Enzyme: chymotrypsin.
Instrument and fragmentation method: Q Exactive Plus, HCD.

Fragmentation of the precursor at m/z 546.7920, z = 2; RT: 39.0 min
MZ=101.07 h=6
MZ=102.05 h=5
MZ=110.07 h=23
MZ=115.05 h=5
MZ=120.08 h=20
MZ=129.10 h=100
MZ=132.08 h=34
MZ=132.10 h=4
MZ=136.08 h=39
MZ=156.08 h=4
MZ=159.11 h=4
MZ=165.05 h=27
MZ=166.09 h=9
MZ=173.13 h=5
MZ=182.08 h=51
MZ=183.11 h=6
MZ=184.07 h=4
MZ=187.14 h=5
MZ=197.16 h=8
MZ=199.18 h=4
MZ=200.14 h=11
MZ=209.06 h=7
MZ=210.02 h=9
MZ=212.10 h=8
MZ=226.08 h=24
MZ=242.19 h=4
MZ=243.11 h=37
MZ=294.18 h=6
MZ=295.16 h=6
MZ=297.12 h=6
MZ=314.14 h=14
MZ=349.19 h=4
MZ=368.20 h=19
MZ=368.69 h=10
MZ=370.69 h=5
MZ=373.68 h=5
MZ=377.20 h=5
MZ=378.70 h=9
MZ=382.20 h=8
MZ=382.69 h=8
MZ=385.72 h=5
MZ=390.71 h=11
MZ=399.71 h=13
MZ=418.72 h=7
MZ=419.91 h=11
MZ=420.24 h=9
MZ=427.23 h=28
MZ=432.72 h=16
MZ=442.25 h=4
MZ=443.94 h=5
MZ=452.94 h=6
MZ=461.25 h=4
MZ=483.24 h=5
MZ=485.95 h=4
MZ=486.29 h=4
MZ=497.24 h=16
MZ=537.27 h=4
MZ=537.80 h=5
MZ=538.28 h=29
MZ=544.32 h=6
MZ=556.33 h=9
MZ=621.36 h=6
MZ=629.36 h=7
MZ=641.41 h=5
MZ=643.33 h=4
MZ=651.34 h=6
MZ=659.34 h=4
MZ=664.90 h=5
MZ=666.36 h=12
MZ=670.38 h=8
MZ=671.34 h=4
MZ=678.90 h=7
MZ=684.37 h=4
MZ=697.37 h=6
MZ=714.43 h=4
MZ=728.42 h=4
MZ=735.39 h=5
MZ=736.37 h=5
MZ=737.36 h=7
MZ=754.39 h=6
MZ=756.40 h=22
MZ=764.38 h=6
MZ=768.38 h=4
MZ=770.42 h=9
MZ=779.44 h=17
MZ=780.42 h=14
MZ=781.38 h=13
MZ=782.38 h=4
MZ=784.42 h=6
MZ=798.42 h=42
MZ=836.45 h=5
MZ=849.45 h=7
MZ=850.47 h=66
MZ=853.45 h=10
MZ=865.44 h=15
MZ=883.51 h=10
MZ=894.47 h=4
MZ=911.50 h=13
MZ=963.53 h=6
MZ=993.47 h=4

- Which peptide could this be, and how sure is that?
  NQAIRNTIY
Confidence in the match: very strong

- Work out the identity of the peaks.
  y1 182.08, y5 666.36, y6 779.44, y7 850.47, b2 243.11, b3 314.14, b4 427.23, b6 697.37, b6++ 349.19, b7 798.42, b7++ 399.71, b8 911.50, b2-NH3 226.08, b3-NH3 297.12, b7-H2O++ 390.71, a7 770.42, a8 883.51, parent-NH3++ 538.28, immonium Q 101.07, immonium Y 136.08

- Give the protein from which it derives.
  Cytoplasmic FMR1-interacting protein 2 (CYFIP2, Q96F07), residues 472 to 480.

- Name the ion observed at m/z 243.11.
  Identity of m/z 243.11: b2 - the first 2 residues (NQ), charge 1+.

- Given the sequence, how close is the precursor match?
  theoretical_mz=546.7935; error=-2.7 ppm.